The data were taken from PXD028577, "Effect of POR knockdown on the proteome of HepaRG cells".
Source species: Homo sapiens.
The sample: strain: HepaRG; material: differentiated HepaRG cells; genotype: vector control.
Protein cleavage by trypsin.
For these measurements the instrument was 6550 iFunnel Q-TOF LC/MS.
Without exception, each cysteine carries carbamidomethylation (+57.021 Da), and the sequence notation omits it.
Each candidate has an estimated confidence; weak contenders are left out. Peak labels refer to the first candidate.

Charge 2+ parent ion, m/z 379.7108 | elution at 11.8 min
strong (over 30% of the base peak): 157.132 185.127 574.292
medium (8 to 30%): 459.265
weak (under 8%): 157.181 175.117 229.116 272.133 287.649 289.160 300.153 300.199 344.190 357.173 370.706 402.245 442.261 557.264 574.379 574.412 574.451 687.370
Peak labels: 157.132 (a2), 175.117 (y1), 185.127 (b2), 229.116 (internal ID), 272.133 (y2-NH3), 287.649 (y5++), 289.160 (y2), 300.153 (b3), 344.190 (y6++), 357.173 (b4), 370.706 (prec-H2O++), 402.245 (y3), 459.265 (y4), 557.264 (y5-NH3), 574.292 (y5), 687.370 (y6)
Proposed peptide: AIDGLNR
Estimated confidence: almost certain
Elemental formula: C31H55N11O11; Calculated mass: 757.4083 Da; Intensity explained: 96%; Bonds covered: 6 of 6; Precursor neutral mass: 757.407 Da; Order not shown by the fragments: none